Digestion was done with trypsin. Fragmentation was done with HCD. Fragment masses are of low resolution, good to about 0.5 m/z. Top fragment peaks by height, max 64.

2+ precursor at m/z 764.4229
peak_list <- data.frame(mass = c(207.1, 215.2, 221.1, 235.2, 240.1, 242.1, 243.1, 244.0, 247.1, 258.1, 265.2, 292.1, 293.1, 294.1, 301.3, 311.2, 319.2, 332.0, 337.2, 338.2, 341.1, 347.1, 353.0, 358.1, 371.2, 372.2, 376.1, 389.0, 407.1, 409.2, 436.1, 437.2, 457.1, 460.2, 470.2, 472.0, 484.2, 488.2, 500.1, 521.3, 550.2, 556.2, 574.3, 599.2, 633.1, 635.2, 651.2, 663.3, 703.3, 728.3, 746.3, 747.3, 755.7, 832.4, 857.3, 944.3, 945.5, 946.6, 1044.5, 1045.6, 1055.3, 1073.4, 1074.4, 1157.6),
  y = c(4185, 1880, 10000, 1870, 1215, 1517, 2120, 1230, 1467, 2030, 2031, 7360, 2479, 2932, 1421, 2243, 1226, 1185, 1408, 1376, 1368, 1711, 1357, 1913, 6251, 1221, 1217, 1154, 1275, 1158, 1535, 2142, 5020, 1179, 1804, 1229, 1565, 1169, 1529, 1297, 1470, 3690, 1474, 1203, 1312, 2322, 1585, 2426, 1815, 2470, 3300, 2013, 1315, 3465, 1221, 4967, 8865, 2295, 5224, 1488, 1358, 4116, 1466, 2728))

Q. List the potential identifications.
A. {"IEQLVLEEVKGDR": "confident"}

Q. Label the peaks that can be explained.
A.
347.1,y3
574.3,y5
703.3,y6
832.4,y7
945.5,y8
1044.5,y9
1157.6,y10
243.1,b2
371.2,b3
484.2,b4
215.2,a2
755.7,parent-18(2+)
372.2,b3 isotope
946.6,y8 isotope
1045.6,y9 isotope